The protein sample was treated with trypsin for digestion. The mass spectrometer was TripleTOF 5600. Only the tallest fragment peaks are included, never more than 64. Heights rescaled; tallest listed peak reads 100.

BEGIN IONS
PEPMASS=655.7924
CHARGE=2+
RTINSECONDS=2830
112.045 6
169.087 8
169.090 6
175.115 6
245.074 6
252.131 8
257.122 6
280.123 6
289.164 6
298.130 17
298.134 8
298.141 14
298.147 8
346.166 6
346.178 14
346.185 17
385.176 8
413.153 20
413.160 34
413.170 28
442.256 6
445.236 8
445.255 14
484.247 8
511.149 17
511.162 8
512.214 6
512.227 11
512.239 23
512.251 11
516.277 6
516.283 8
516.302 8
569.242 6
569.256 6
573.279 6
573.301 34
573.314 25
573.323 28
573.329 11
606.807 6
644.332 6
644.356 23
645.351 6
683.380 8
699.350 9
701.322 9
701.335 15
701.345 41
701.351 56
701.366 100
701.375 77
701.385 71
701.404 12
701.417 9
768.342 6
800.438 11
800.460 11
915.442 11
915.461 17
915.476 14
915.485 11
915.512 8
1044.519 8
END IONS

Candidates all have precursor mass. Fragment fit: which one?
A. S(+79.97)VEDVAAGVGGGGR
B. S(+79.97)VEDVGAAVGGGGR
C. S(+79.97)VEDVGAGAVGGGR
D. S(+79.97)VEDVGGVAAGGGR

C.

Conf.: 0.99
Peak annotations: 289.16 [y(3)], 298.14 [b(3)-H3PO4], 346.19 [y(4)], 413.17 [b(4)-H3PO4], 445.26 [y(5)], 511.15 [b(4)], 512.24 [b(5)-H3PO4], 516.28 [y(6)], 569.26 [b(6)-H3PO4], 573.31 [y(7)], 606.81 [precursor-H3PO4++], 644.36 [y(8)], 701.37 [y(9)], 768.34 [b(9)-H3PO4], 800.44 [y(10)], 915.46 [y(11)], 1044.52 [y(12)]